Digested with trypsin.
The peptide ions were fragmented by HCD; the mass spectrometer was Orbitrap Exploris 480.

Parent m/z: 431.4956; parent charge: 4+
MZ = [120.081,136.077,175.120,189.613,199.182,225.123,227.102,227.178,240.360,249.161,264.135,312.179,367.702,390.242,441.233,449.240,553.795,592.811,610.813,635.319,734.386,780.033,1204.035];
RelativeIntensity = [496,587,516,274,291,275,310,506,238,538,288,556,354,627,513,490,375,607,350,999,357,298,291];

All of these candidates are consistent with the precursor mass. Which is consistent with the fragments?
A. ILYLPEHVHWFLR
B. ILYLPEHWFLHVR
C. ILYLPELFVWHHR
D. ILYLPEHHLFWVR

Choice C (ILYLPELFVWHHR). Ion types: b and y; matched: 4 for A, 4 for B, 10 for C and 4 for D.

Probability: 99%
Assigned peaks:
| m/z | ion |
|---|---|
| 120.081 | F immonium |
| 136.077 | Y immonium |
| 175.120 | y1 |
| 199.182 | a2 |
| 225.123 | y3 2+ |
| 227.102 | int PE |
| 227.178 | b2 |
| 312.179 | y2 |
| 367.702 | y5 2+ |
| 390.242 | b3 |
| 441.233 | y6 2+ |
| 449.240 | y3 |
| 635.319 | y4 |
| 734.386 | y5 |